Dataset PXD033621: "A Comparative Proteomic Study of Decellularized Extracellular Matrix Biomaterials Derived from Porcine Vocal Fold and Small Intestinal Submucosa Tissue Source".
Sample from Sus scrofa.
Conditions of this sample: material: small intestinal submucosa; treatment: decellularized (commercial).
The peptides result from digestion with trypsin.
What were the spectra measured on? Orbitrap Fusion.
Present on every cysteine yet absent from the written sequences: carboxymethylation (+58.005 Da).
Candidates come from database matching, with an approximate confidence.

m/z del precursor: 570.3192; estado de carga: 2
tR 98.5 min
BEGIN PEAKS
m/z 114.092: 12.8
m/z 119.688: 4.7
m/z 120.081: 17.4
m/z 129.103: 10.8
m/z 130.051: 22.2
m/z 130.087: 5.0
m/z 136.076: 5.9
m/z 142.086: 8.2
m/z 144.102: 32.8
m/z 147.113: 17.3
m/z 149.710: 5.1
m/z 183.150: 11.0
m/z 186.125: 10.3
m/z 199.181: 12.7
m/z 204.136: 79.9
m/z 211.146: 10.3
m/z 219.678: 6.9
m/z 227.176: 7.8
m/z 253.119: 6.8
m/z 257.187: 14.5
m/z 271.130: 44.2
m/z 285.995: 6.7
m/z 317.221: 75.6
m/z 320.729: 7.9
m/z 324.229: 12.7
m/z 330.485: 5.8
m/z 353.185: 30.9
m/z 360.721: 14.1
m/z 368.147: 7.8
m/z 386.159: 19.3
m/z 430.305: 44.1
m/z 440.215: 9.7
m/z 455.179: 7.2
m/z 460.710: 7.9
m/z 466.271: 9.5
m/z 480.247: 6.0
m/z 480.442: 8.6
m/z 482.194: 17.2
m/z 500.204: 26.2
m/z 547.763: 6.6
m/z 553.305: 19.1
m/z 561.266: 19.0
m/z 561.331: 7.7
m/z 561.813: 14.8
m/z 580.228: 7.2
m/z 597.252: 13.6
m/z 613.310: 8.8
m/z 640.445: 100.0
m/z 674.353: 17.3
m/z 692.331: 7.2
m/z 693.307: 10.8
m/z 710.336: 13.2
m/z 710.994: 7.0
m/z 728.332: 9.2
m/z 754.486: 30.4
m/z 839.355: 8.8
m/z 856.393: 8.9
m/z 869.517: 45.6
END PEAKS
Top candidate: [+27.9949]-LEDNPIILGK, probable, 85%
PTMs: formylation on the N-terminus; Calculated monoisotopic mass: 1138.6234 Da; Matched intensity: 69%; Bond coverage: 9 of 9; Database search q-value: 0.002; Protein: Mimecan (OGN, A0A8D0X3E2); Protein positions: 272-281; Observed mass: 1138.624 Da; Order taken from the database: none
Assignments:
- 114.092: a1
- 129.103: y1-H2O
- 130.087: y1-NH3
- 142.086: b1
- 147.113: y1
- 183.150: internal-PI-CO
- 186.125: y2-H2O
- 199.181: internal-II-CO
- 204.136: y2
- 211.146: internal-PI
- 227.176: internal-II
- 253.119: b2-H2O
- 271.130: b2
- 317.221: y3
- 320.729: y6^2
- 324.229: internal-PII
- 368.147: b3-H2O
- 386.159: b3
- 430.305: y4
- 440.215: internal-DNPI
- 482.194: b4-H2O
- 500.204: b4
- 561.813: p-NH3^2
- 580.228: b5-NH3
- 597.252: b5
- 640.445: y6
- 692.331: b6-H2O
- 693.307: b6-NH3
- 710.336: b6
- 754.486: y7
- 869.517: y8